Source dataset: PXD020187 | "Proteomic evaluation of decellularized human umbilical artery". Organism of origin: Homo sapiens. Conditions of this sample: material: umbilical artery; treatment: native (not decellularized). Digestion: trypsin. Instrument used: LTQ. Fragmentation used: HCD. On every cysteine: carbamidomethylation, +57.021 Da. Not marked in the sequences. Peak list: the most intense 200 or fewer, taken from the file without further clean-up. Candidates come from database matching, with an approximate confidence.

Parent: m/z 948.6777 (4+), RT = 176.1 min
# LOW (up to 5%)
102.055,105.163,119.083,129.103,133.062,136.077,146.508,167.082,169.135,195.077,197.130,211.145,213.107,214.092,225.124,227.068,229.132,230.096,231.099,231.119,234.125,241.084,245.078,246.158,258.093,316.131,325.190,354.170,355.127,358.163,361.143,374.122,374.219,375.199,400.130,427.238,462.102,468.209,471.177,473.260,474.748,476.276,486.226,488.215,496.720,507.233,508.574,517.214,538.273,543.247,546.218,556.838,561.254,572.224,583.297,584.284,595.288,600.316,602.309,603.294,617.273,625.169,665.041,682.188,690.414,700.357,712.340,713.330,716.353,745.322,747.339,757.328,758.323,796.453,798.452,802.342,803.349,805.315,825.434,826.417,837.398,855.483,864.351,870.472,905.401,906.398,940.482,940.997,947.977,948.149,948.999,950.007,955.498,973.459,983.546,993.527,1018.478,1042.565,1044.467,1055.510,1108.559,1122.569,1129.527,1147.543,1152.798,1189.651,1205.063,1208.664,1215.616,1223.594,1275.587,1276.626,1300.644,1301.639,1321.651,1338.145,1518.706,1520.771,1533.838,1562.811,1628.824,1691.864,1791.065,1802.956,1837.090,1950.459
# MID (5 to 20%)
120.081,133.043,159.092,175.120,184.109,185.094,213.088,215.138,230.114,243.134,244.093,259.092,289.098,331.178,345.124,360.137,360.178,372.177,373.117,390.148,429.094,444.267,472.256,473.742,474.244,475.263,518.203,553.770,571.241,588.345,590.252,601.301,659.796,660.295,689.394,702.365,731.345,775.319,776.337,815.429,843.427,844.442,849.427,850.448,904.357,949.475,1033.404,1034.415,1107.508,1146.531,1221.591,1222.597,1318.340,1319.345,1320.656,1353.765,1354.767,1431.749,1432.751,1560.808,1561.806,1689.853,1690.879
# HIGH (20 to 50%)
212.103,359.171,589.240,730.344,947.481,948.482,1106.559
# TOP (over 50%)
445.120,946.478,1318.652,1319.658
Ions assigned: 175.120 y1; 246.158 y2; 374.219 y3; 475.263 y4; 588.345 y5; 689.394 y6; 849.427 y7; 946.478 y8; 473.742 y8 2+; 659.796 y11 2+; 230.114 b2; 390.148 b3; 518.203 b4; 589.240 b5; 775.319 b6; 904.357 b7; 1033.404 b8; 229.132 y2-NH3; 212.103 b2-H2O; 213.088 b2-NH3; 373.117 b3-NH3; 325.190 int(LPN); 358.163 int(LED); 359.171 int(PNF); 372.177 int(EEL); 472.256 int(LPNF); 601.301 int(PNFLE); 730.344 int(PNFLEE); 102.055 E immonium; 120.081 F immonium; 133.043 C(cam) immonium; 159.092 W immonium; 213.107 b2-H2O 13C; 214.092 b2-NH3 13C; 231.119 b2 13C; 360.178 int(PNF) 13C; 374.122 b3-NH3 13C; 473.260 int(LPNF) 13C; 474.244 y8 2+ 13C; 474.748 y8 2+ 13C2; 602.309 int(PNFLE) 13C; 660.295 y11 2+ 13C; 731.345 int(PNFLEE) 13C; 947.481 y8 13C; 948.482 y8 13C2; 1034.415 b8 13C
Peptide: TQCQAWEELEDQLPNFLEELPDCPCTLTQAR (almost certain)
Mods: only the fixed ones
Precursor error: -2.5 ppm
Matched intensity: 37%
Backbone bonds with an ion: 16 of 30
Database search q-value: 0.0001
Protein match: Sushi domain-containing protein 2 (SUSD2, Q9UGT4)
Taxon: Homo sapiens
Residues whose order the peaks leave open: T1-Q2, L9-L20, P21-C23